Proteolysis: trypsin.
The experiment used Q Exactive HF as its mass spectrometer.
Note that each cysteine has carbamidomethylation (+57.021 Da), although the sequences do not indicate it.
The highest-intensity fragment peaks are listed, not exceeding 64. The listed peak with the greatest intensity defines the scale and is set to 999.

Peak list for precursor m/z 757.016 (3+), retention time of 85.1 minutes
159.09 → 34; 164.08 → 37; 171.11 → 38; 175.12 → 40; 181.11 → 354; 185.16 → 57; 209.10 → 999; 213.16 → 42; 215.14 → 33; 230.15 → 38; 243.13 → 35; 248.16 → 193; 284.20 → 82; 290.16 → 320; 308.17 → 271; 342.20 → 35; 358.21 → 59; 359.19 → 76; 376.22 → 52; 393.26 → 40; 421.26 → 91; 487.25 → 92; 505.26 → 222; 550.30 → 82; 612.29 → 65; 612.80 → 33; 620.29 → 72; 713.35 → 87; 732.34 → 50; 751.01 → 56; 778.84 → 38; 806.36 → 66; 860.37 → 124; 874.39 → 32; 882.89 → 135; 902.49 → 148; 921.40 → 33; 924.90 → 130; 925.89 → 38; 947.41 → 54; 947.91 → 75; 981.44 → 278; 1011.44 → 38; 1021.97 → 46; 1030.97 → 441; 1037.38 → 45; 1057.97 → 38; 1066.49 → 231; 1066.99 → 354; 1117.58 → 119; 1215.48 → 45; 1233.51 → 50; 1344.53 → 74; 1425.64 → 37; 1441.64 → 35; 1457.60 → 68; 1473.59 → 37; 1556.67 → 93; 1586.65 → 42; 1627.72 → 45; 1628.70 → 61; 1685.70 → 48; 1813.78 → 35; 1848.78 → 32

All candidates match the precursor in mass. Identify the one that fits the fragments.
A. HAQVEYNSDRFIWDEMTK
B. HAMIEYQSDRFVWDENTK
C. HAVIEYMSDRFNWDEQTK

C - HAVIEYMSDRFNWDEQTK. Ion types: b and y; matched: 5 for A, 5 for B and 24 for C.

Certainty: firm
Fragment assignments: b2 = 209.10; y16++ = 1030.97; a2 = 181.11; y17++ 13C = 1066.99; b3-H2O = 290.16; y15++ = 981.44; b3 = 308.17; y17++ = 1066.49; y4 = 505.26; y2 = 248.16; b14++ = 882.89; y14++ = 924.90; y13++ = 860.37; y12 = 1556.67; y4-H2O = 487.25; b4 = 421.26; b6 = 713.35; AVI internal = 284.20; b5 = 550.30; y3-NH3 = 359.19; b15++ 13C = 947.91; y5 = 620.29; y6 = 806.36; y9++ = 612.29; y3-H2O = 358.21; VI-CO internal = 185.16; precursor-H2O+++ = 751.01; b15++ = 947.41; y3 = 376.22; b12++ = 732.34; y16-H2O++ = 1021.97; VI internal = 213.16; a4 = 393.26; y12++ = 778.84; y2-H2O = 230.15; b16++ = 1011.44; y17-NH3++ = 1057.97; AV internal = 171.11; y11 = 1425.64; IE internal = 243.13; VIE internal = 342.20; imm W = 159.09; IE-CO internal = 215.14; b14-NH3++ = 874.39; y14 = 1848.78